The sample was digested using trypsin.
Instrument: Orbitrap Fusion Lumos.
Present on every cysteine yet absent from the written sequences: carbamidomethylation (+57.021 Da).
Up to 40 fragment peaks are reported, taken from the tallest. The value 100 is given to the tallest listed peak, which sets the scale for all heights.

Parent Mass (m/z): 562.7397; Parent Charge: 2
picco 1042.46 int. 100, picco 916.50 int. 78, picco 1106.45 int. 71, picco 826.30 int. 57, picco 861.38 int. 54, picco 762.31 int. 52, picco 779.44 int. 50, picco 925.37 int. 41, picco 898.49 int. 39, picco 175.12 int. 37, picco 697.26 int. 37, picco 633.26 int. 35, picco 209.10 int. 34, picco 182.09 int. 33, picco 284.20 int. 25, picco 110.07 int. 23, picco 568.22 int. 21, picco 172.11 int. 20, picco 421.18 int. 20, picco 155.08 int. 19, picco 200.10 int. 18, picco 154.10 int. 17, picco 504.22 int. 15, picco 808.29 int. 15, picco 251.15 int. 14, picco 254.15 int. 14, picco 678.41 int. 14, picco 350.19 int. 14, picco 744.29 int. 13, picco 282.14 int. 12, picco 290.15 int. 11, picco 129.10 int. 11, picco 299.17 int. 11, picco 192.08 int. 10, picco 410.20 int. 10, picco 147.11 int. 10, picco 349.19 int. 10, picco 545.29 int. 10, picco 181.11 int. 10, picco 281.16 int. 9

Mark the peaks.
y1	175.12
y2	290.15
y3	421.18
y4	568.22
y5	697.26
y6	826.30
y7	925.37
b2	200.10
b3	299.17
y4-CH4SO	504.22
y5-CH4SO	633.26
y6-CH4SO	762.31
y6-H2O	808.29
y7-CH4SO	861.38
b2-H2O	182.09
b3-H2O	281.16
b3-NH3	282.14
b4-H2O	410.20
a2	172.11

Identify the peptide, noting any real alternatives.
QAVEEM(+15.99)MDR
Est. probability: 0.90
Close rivals: QAVEEMM(+15.99)DR - 0.05
The doubt is over which residue is modified.

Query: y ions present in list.
y1, y2, y3, y4, y5, y6 and y7.

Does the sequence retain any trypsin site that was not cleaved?
Zero.

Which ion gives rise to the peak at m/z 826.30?
It is y6 at m/z 826.30: the last 6 residues (EEMMDR), charge 1+.